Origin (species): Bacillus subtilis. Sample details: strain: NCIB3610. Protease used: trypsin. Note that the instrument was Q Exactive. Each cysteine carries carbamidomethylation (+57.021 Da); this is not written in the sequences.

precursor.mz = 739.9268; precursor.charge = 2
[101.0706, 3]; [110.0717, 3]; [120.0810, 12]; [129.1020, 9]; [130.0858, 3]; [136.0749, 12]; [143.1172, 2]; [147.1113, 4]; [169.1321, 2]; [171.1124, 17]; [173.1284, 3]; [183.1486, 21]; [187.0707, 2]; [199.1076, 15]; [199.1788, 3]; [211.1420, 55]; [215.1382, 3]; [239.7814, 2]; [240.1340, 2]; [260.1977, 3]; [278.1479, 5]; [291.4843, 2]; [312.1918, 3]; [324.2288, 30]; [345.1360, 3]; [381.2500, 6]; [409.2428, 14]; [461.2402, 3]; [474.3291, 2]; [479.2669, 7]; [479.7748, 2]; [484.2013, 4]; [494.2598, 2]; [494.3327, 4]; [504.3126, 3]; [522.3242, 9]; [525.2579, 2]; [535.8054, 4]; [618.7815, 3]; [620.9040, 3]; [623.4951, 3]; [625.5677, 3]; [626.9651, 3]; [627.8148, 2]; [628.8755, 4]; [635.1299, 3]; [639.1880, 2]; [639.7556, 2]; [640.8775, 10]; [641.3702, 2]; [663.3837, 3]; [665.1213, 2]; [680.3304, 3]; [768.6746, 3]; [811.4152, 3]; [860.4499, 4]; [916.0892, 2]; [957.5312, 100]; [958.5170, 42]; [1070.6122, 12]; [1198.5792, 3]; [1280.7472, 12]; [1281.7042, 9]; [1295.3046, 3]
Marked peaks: 147.1113 [y1 +K], 260.1977 [y2 +L], 474.3291 [y4 +TI], 957.5312 [y9], 479.2669 [y9++], 1070.6122 [y10 +L], 535.8054 [y10++], 1280.7472 [y12 +PL], 640.8775 [y12++], 199.1076 [b2 +PT], 409.2428 [b4 +PL], 522.3242 [b5 +L], 129.1020 [y1-H2O], 130.0858 [y1-NH3], 278.1479 [b3-H2O], 504.3126 [b5-H2O], 171.1124 [a2], 381.2500 [a4], 494.3327 [a5], 183.1486 [internal-PL-CO], 187.0707 [internal-GE], 211.1420 [internal-PL], 215.1382 [internal-TI], 312.1918 [internal-TPL], 324.2288 [internal-PLL], 484.2013 [internal-PGEAE]
Putative peptide: PTPLLPGEAETILK [probable]
Modified residues: none
Formula: C68H115N15O21
Error: -0.1 ppm
Bond coverage: 6 of 13
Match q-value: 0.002
From protein: Transcription termination/antitermination protein NusG (nusG, Q06795)
Protein positions: 98-111
Organism: Bacillus subtilis